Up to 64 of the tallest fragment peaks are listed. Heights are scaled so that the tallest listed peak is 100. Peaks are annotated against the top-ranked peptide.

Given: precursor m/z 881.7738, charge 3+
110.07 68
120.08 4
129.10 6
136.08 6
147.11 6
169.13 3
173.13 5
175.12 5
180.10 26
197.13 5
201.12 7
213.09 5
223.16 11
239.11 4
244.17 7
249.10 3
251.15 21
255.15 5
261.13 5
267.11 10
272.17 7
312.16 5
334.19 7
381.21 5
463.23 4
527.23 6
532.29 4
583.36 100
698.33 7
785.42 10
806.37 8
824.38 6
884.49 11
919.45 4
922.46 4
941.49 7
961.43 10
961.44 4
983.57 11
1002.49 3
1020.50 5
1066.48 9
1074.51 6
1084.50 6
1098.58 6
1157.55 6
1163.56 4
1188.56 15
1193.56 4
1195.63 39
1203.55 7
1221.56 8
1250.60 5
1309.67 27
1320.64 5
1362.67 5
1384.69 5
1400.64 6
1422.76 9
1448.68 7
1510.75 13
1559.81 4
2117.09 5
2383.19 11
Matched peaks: 110.07 = Imm-H; 175.12 = y1; 197.13 = b2-CH4SO; 213.09 = internal-PD; 223.16 = internal-HI-CO; 239.11 = internal-TH; 249.10 = internal-HE-H2O; 251.15 = internal-HI; 255.15 = y2-NH3; 261.13 = b2; 267.11 = internal-HE; 272.17 = y2; 312.16 = internal-PDV; 334.19 = b3-CH4SO; 463.23 = b4-CH4SO; 527.23 = b4; 583.36 = y5; 785.42 = y7; 806.37 = b7-CH4SO; 884.49 = y8; 919.45 = b8-CH4SO; 1020.50 = b9-CH4SO; 1066.48 = b9-H2O; 1084.50 = b9; 1098.58 = y10; 1157.55 = b10-CH4SO; 1193.56 = a10; 1195.63 = y11; 1203.55 = b10-H2O; 1221.56 = b10; 1309.67 = y12; 1384.69 = b12-CH4SO; 1422.76 = y13; 1448.68 = b12; 1559.81 = y14; 2117.09 = y19; 2383.19 = y21
Sequence: IM(ox)HEVDELTHINPDVVSDPTLPR (high, 99%)
Modifications: oxidation on M2; Formula: C114H183N31O39S; Explained intensity: 71%; Bond coverage: 12 of 22; Neutral mass: 2642.300 Da; Residues the ladder does not order: I1-M2, H3-E4, V5-T9, D14-V15, S17-D18, P19-L21

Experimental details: Species in the dataset: Spodoptera frugiperda and Trichoplusia ni. Sample conditions: strain: Sf21; material: cells; extract: tryptic peptides, high pH reversed-phase prefractionated; method: MaxQuant Andromeda peak list, HCD FTMS. Protease for the digest: trypsin. Peaks come from MaxQuant's processed lists, in which most multiply charged fragments are given as 1+.